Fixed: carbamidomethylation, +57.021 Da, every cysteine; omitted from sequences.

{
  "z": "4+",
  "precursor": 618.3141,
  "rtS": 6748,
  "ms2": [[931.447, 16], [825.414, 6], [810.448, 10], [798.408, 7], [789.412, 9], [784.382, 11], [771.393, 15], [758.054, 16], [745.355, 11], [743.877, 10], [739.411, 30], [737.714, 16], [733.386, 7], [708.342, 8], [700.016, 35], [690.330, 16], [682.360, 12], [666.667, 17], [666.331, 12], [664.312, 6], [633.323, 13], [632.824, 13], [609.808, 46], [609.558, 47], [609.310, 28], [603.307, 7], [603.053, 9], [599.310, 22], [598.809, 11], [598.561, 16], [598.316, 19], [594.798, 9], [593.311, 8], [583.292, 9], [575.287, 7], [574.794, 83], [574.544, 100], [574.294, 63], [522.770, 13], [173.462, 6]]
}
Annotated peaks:
574.294 → y10-18^2
574.794 → y10-18^2 13C
583.292 → y10^2
594.798 → b11-18^2
632.824 → y11^2
633.323 → y11^2 13C
666.331 → y17^3
666.667 → y17^3 13C
682.360 → y12^2
690.330 → y6
700.016 → y18^3
737.714 → y19^3
743.877 → b14-18^2
771.393 → y20^3
798.408 → y14^2
825.414 → b15-18^2
Best candidate: TGTLTMNRMTVVQAYIGGTHYR, probability 0.90
Modifications: none; Formula: C106H172N32O32S2; Calculated monoisotopic mass: 2469.2257 Da; Error: +0.7 ppm; Explained intensity: 42%; Source protein: Plasma membrane calcium-transporting ATPase 4 (Atp2b4, Q6Q477); Position in protein: 468-489; Neutral mass: 2469.227 Da

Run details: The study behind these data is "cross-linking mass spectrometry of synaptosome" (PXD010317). Origin (species): Mus musculus. Recorded for this sample: run type: fraction series; strain: C57BL/6; material: hippocampus; extract: synaptosome fraction; treatment: DSSO cross-linking; fraction: SCX fraction 18. Digest: trypsin. How were the spectra acquired? On LTQ Orbitrap Elite, using CID.